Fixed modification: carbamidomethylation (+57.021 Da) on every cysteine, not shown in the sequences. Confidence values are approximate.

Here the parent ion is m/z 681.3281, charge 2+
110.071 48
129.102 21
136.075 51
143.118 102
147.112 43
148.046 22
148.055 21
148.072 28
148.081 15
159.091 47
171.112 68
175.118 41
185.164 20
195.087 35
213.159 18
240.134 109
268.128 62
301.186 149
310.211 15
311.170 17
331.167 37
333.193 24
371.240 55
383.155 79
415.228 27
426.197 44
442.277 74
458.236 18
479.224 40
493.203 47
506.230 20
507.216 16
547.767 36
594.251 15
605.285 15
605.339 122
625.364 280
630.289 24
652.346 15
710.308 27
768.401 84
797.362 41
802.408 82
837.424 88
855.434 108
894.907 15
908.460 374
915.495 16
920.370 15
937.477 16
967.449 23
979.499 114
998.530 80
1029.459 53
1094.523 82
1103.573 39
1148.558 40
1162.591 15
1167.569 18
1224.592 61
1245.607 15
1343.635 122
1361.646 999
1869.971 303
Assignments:
1361.646 precursor
1224.592 y11
1029.459 b10
110.071 imm H
159.091 imm W
147.112 y1
195.087 b2
710.308 b7
333.193 y2
967.449 y8
129.102 y1-18
506.230 b5-18
1167.569 y10
652.346 y5
First choice: HGSIEADFTAWK
Probability: 0.90
Could also be: none
PTMs: none; Monoisotopic mass: 1360.6412 Da; Error: +0.4 ppm; Explained intensity: 30%; Protein: S-adenosyl-L-methionine-dependent tRNA 4-demethylwyosine synthase TYW1 (Tyw1, Q8BJM7); Precursor neutral mass: 1360.642 Da

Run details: The analysed material came from Mus musculus. The sample: material: CD4+ effector T cells; extract: Strep-Tactin affinity purification of PD-1 complexes. The digesting enzyme was trypsin. Data were collected on Orbitrap Fusion Lumos. The software merged each recognised isotope cluster into one peak at charge 1.